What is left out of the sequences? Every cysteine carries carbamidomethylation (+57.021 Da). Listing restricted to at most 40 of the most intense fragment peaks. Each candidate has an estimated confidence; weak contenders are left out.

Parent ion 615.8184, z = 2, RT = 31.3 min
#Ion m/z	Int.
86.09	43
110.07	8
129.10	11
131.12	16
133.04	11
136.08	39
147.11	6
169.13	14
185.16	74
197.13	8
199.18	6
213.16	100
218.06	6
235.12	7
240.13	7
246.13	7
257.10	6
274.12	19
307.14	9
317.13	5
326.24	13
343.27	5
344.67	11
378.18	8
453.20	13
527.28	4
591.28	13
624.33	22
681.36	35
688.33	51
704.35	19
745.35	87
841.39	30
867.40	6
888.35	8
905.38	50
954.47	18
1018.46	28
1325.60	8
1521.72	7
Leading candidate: VLLCGPPAM[Oxidation]EK [strong, 90%]
Modified residues: oxidation on M9 | Elemental formula: C53H91N13O16S2 | Monoisotopic mass: 1229.6148 Da | Backbone bonds with an ion: 6 of 10 | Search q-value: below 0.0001 | Source protein: NADH-cytochrome b5 reductase (SMACR_03076, A0A8S8ZR34) | Taxon: Sordaria macrospora | Neutral mass: 1229.622 Da
Explained peaks:
86.09 immonium L/I
129.10 y1-H2O
133.04 immonium C(cam)
147.11 y1
185.16 a2
213.16 b2
218.06 int. CG
246.13 int. LC-CO
274.12 int. LC
326.24 b3
344.67 y6^2
453.20 y8^2
527.28 y5-CH4SO
591.28 y5
624.33 y6-CH4SO
681.36 y7-CH4SO
688.33 y6
745.35 y7
841.39 y8-CH4SO
888.35 y8-NH3
905.38 y8
954.47 y9-CH4SO
1018.46 y9

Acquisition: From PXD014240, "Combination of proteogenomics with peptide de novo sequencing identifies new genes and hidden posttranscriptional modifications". Biological source: Sordaria macrospora. Sample details: strain: R19027 (wild type); genotype: wild type; genome: PRJNA391581; material: mycelium; time: 7 days; medium: BMM liquid medium; method: trypsin digestion, pH 8. Proteolysis was carried out with trypsin.